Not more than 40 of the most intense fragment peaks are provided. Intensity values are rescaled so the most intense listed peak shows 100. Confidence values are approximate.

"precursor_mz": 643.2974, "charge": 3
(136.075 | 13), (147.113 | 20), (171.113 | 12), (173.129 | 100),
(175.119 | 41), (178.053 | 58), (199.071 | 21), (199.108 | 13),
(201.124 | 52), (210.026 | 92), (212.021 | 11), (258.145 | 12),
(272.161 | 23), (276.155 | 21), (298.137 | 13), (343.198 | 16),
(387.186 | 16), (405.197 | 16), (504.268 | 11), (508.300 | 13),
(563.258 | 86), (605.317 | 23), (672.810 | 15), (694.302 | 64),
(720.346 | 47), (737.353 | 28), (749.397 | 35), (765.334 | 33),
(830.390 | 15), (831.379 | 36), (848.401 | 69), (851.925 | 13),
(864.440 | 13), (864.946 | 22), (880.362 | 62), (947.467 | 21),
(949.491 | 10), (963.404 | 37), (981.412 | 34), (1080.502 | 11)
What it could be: {"RGYADMADTVQDTVEEK": "99%"}
PTMs: none
Theoretical neutral mass: 1926.8629 Da
Precursor error: +3.9 ppm
Share of listed intensity explained: 63%
Cleavages seen: 12 of 16
Protein's organism: Leishmania tarentolae
Stretches of unproven order: R1-D5
What each peak is: y_1 at 147.113; y_2 at 276.155; y_3 at 405.197; y_4 at 504.268; y_5 at 605.317; y_6 at 720.346; y_7 at 848.401; y_8 at 947.467; b_5 at 563.258; b_6 at 694.302; b_7 at 765.334; b_8 at 880.362; b_9 at 981.412; y_2-H2O at 258.145; y_3-H2O at 387.186; y_7-H2O at 830.390; y_7-NH3 at 831.379; b_9-H2O at 963.404; int(TV-CO) at 173.129; int(TV) at 201.124; immonium Y at 136.075

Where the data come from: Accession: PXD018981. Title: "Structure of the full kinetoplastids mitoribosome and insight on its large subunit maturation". The study covers Leishmania tarentolae and Trypanosoma cruzi cruzi. Cryo-EM study of mitoribosomes purified from the kinetoplastid parasites Leishmania tarentolae and Trypanosoma cruzi. Proteomics of the purified mitoribosome samples identifies their protein composition. The two species are analysed separately, without a treatment comparison. Enzyme: trypsin. Instrument: Q Exactive, HCD.